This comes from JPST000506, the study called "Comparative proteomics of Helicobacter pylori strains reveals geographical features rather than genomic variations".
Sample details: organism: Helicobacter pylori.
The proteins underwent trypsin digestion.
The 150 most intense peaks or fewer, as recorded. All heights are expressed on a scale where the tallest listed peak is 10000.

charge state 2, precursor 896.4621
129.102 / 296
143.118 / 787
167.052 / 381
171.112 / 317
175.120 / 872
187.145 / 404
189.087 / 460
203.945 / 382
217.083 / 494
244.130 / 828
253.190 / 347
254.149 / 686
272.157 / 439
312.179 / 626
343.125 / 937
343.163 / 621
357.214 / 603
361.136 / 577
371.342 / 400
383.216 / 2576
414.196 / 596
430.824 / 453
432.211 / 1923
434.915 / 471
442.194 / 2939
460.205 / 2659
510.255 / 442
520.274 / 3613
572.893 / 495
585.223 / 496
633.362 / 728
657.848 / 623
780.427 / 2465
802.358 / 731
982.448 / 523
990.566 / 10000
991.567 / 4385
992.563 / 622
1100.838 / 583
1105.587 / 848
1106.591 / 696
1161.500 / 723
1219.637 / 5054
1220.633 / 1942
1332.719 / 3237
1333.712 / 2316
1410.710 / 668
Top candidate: SESGVINDPIFIHAHR
ID confidence: 99%
PTMs: none | Chemical formula: C79H122N24O24 | Calculated mass: 1790.9064 Da | Error: +1.8 ppm | Intensity explained: 83% | Backbone bonds with an ion: 12 of 15 | Protein: Inosine-5'-monophosphate dehydrogenase (guaB, P56088) | Residues: 88-103 | Species: Helicobacter pylori | Measured neutral mass: 1790.910 Da
Matched peaks: 990.566 y8, 1219.637 y10, 991.567 y8 M+1, 520.274 y4, 1332.719 y11, 442.194 b5-H2O, 460.205 b5, 383.216 y3, 780.427 y6, 1333.712 y11 M+1, 1220.633 y10 M+1, 432.211 a5, 343.125 b4-H2O, 175.120 y1, 1105.587 y9, 244.130 internal SGV, 802.358 b8, 633.362 y5, 1106.591 y9 M+1, 312.179 y2, 992.563 y8 M+2, 343.163 internal IND, 357.214 internal SGVI, 361.136 b4, 217.083 b2, 189.087 a2